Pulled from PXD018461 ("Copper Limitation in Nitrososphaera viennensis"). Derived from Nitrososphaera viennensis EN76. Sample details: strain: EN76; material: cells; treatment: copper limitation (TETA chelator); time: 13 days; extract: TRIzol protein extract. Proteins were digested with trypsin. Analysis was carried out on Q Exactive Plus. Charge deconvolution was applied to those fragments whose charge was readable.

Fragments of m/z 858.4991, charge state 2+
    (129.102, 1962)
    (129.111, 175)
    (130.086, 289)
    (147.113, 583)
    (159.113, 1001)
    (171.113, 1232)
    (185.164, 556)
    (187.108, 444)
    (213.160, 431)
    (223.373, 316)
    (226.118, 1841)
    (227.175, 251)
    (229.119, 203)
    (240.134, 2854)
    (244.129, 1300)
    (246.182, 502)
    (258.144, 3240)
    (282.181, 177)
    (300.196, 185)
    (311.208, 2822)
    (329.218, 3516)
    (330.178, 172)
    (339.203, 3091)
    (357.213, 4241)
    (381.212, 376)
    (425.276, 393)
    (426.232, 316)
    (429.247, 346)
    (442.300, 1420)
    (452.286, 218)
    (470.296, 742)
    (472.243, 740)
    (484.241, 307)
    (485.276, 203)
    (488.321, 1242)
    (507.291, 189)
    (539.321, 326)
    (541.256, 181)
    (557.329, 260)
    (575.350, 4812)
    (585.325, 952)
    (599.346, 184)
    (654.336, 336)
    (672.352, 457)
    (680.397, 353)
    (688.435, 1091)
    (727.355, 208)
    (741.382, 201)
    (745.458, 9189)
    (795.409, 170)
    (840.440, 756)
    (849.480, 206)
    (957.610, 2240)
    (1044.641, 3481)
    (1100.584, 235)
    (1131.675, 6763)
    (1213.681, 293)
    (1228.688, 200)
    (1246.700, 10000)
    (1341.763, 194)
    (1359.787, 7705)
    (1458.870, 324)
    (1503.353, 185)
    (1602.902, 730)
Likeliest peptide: IGSVLDSSVIGISGGKVK [99%]
Modifications: none
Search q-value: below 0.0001
Protein: Small ribosomal subunit protein eS6 (rps6e, A0A060HTL8)
Protein's organism: Nitrososphaera viennensis
Observed mass: 1714.984 Da
Stretches of unproven order: V9-I10, G14-K16
Matched peaks:
129.10  y_1-H2O
130.09  y_1-NH3
147.11  y_1
159.11  internal SV-CO
171.11  b_2
185.16  internal VL-CO
187.11  internal SV
213.16  internal VL
226.12  internal GSV-H2O
229.12  internal LD
240.13  b_3-H2O
244.13  internal GSV
246.18  y_2
258.14  b_3
329.22  a_4
330.18  internal SGGK
339.20  b_4-H2O
357.21  b_4
442.30  a_5
452.29  b_5-H2O
470.30  b_5
488.32  y_5
557.33  y_12-H2O++
575.35  y_6
585.33  b_6
672.35  b_7
680.40  y_14++
688.44  y_7
741.38  b_8-H2O
745.46  y_8
840.44  b_9-H2O
957.61  y_10
1044.64  y_11
1131.68  y_12
1228.69  b_13
1246.70  y_13
1341.76  y_14-H2O
1359.79  y_14
1602.90  y_17